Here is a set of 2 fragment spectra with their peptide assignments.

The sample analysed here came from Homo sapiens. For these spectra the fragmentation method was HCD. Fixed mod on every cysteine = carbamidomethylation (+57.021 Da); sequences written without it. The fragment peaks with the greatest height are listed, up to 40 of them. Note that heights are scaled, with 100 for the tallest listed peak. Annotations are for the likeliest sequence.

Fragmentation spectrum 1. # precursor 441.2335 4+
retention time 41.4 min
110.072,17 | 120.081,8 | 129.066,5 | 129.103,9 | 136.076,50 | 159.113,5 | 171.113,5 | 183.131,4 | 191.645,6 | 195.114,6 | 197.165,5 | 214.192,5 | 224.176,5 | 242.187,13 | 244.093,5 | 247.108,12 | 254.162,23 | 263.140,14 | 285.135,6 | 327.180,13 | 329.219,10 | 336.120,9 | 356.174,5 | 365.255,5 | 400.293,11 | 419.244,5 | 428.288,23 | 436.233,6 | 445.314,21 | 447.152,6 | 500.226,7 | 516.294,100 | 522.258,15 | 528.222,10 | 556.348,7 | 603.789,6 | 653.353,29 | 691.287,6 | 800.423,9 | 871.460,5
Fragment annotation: 110.072 = imm. H, 120.081 = imm. F, 136.076 = imm. Y, 214.192 = a2, 224.176 = b2-H2O, 242.187 = b2, 244.093 = internal-GDA, 254.162 = internal-PR, 263.140 = y2, 285.135 = internal-FH, 327.180 = y5²⁺, 329.219 = b3, 336.120 = internal-YGD, 356.174 = internal-AFH, 400.293 = a4, 419.244 = y3, 428.288 = b4, 436.233 = y7²⁺, 516.294 = y4, 522.258 = y9²⁺, 556.348 = b5, 603.789 = y10²⁺, 653.353 = y5, 800.423 = y6, 871.460 = y7
Candidates, best first:
1. KISVQYGDAFHPRPF: near certain, 99%
Precursor mass error: +2.9 ppm; Bonds covered: 11 of 14; Measured neutral mass: 1760.905 Da

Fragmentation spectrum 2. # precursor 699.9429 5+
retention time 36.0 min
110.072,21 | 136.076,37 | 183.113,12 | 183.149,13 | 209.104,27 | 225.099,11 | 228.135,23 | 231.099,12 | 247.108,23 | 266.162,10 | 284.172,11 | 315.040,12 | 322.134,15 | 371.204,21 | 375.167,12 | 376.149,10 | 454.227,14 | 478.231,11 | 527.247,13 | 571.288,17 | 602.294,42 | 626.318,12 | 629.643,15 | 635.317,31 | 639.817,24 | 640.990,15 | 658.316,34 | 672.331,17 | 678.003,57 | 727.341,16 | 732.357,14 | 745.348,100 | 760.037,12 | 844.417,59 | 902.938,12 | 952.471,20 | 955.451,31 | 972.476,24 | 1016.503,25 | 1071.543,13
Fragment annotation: 110.072 = imm. H, 136.076 = imm. Y, 209.104 = b2, 225.099 = internal-SH, 228.135 = internal-IN, 231.099 = internal-TE, 266.162 = y2-H2O, 284.172 = y2, 322.134 = b3-H2O, 371.204 = y3, 454.227 = b8²⁺, 478.231 = y9-NH3²⁺, 527.247 = internal-PLNSD, 571.288 = y5, 602.294 = b16³⁺, 626.318 = internal-PLNSDV, 635.317 = b17³⁺, 639.817 = b11²⁺, 658.316 = y6, 678.003 = b18³⁺, 727.341 = y7-H2O, 732.357 = b19³⁺, 745.348 = y7, 844.417 = y8, 902.938 = b16²⁺, 952.471 = b17²⁺, 955.451 = y9-NH3, 972.476 = y9, 1016.503 = b18²⁺, 1071.543 = y10
Candidates, best first:
1. HAMKPINDNKEPLNSDVQYTEVQVSSAESHK: near certain, 99%
Precursor mass error: +1.3 ppm; Bonds covered: 15 of 30; Measured neutral mass: 3494.678 Da